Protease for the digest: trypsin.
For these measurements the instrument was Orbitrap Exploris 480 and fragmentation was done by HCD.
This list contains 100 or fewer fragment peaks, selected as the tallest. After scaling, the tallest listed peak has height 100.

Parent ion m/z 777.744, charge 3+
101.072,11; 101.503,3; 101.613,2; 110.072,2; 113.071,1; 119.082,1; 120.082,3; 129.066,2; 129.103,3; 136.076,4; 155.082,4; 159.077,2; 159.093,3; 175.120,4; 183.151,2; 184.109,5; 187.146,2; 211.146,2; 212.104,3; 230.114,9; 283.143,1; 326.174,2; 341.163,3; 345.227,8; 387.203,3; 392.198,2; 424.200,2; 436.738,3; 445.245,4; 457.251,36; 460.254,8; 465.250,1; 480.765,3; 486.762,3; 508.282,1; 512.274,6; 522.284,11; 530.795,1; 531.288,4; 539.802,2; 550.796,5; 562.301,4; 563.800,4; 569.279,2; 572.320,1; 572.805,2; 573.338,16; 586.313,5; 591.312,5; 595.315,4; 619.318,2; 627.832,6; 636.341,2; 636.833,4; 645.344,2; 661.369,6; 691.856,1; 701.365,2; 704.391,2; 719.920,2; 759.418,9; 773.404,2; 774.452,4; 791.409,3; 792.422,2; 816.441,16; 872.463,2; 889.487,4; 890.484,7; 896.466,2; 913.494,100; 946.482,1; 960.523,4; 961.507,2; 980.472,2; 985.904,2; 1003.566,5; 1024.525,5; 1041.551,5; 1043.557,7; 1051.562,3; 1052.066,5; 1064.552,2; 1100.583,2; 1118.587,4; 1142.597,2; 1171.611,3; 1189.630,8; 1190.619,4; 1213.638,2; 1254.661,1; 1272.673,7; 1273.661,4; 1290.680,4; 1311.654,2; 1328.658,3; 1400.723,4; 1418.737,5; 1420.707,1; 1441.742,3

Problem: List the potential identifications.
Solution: AGTPLDVHVIDATQPGWLDAVR
Match probability: 99%
Alternatives: none in contention

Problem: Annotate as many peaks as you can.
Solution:
101.072 → a_2
110.072 → Imm-H
129.066 → b_2
155.082 → internal PG
159.077 → internal GT
159.093 → Imm-W
175.120 → y_1
183.151 → internal PL-CO
211.146 → internal PL
212.104 → b_3-H2O
230.114 → b_3
283.143 → internal QPG
326.174 → internal PLD
341.163 → internal PGW
345.227 → y_3
387.203 → b_8-H2O^2+
436.738 → b_9-H2O^2+
457.251 → y_8^2+
460.254 → y_4
465.250 → internal LDVH
512.274 → y_9-H2O^2+
550.796 → b_11-H2O^2+
562.301 → internal PLDVH
573.338 → y_5
586.313 → b_12-H2O^2+
595.315 → b_12^2+
636.341 → b_7-H2O
636.833 → b_13-H2O^2+
661.369 → internal PLDVHV
701.365 → b_14-NH3^2+
759.418 → y_6
773.404 → b_8-H2O
791.409 → b_8
816.441 → y_7
872.463 → b_9-H2O
890.484 → b_9
896.466 → y_8-NH3
913.494 → y_8
946.482 → y_17^2+
1003.566 → b_10
1024.525 → y_9-NH3
1041.551 → y_9
1051.562 → y_19^2+
1052.066 → y_19^2+ isotope
1100.583 → b_11-H2O
1118.587 → b_11
1142.597 → y_10
1171.611 → b_12-H2O
1189.630 → b_12
1213.638 → y_11
1272.673 → b_13-H2O
1290.680 → b_13
1311.654 → y_12-NH3
1328.658 → y_12
1400.723 → b_14-H2O
1418.737 → b_14
1441.742 → y_13

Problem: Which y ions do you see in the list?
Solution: y1, y3, y4, y5, y6, y7, y8, y9, y10, y11, y12, y13, y17 and y19.

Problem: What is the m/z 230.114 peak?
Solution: At m/z 230.114: b_3, corresponding to the first 3 residues (AGT), charge 1+.

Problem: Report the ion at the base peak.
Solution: Ion y_8 is the peak at m/z 913.494: the last 8 residues (PGWLDAVR), charge 1+.